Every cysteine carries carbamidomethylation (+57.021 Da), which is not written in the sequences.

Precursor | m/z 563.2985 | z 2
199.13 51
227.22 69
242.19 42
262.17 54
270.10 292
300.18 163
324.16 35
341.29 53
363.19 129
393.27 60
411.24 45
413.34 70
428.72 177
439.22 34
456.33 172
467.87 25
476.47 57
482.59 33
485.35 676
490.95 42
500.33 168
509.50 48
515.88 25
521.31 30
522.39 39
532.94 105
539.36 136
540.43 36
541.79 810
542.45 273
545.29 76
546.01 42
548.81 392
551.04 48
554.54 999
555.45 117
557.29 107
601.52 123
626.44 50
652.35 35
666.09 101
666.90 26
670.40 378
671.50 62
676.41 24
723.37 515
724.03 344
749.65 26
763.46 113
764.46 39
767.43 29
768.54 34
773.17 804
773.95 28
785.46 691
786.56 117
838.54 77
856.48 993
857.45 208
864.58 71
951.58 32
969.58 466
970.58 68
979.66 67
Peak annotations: 262.17 -> y2 +DK, 363.19 -> y3 +T, 500.33 -> y4 +H, 557.29 -> y5 +G, 670.40 -> y6 +L, 785.46 -> y7 +D, 393.27 -> y7^2, 856.48 -> y8 +A, 428.72 -> y8^2, 969.58 -> y9 +L, 485.35 -> y9^2, 341.29 -> b3 +(carb)-ILA, 456.33 -> b4 +D, 626.44 -> b6 +LG, 763.46 -> b7 +H, 864.58 -> b8 +T, 979.66 -> b9 +D, 539.36 -> y5-H2O, 652.35 -> y6-H2O, 767.43 -> y7-H2O, 838.54 -> y8-H2O, 242.19 -> a2, 270.10 -> b2 or y5-H2O^2, 554.54 -> precursor-H2O^2, 540.43 -> y5-H2O+i, 671.50 -> y6+i, 764.46 -> b7+i, 786.56 -> y7+i, 857.45 -> y8+i, 970.58 -> y9+i
First choice: (carb)-ILADLGHTDK
Est. probability: 0.80

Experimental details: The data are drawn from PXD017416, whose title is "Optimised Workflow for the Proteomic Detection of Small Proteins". The sample material stems from Bacillus subtilis subsp. subtilis str. 168. Sample conditions: strain: 168 trp+; material: cells; extract: Lys-C digest; method: LTQ Orbitrap Elite, CID. Fragmentation used: CID. Fragment m/z values are accurate only to about 0.5.